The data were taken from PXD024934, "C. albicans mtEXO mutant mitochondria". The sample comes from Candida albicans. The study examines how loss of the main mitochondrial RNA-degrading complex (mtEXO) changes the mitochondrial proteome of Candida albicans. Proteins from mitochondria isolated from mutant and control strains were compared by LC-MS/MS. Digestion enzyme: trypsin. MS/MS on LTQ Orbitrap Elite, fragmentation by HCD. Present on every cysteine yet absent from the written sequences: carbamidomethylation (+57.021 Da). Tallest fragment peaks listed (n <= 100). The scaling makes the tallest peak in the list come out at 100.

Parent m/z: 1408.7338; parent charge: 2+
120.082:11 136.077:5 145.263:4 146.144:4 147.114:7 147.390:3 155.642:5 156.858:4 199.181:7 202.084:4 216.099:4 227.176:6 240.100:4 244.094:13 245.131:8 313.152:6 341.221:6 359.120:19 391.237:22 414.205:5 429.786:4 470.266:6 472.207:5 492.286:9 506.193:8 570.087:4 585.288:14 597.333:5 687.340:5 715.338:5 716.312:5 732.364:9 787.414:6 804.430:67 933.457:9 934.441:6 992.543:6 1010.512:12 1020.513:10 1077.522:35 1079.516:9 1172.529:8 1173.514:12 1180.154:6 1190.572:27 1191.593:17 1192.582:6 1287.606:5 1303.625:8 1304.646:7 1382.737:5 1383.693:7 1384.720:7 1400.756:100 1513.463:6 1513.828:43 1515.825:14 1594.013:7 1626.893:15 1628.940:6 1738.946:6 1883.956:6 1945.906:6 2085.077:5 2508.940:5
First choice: LINEDFNSEQILPILGSEPTNTPFK
Probability correct: 99%
Also possible: -
Chemical formula: C127H198N30O42
Error: +8.9 ppm
Protein: Phosphatidyl synthase (CAALFM_C105160CA, A0A1D8PDH0)
Position in protein: 307-331
Precursor neutral mass: 2815.453 Da
Order taken from the database: N7-Q10, P13-L15, P19-N21, P23-F24
Assignments: {"147.114": "y_1", "391.237": "y_3", "492.286": "y_4", "804.430": "y_7", "933.457": "y_8", "1020.513": "y_9", "1077.522": "y_10", "1400.756": "y_13", "1513.828": "y_14", "1626.893": "y_15", "2085.077": "y_19", "227.176": "b_2", "341.221": "b_3", "470.266": "b_4", "585.288": "b_5", "732.364": "b_6", "1303.625": "b_11", "1883.956": "b_17", "787.414": "y_7-NH3", "1382.737": "y_13-H2O", "1383.693": "y_13-NH3", "715.338": "b_6-NH3", "1172.529": "b_10-H2O", "1173.514": "b_10-NH3", "199.181": "a_2", "202.084": "int. NS", "216.099": "int. TN", "244.094": "int. NE", "245.131": "int. PF", "313.152": "int. PTN", "359.120": "int. NED", "472.207": "int. INED", "506.193": "int. NEDF", "120.082": "imm(F)"}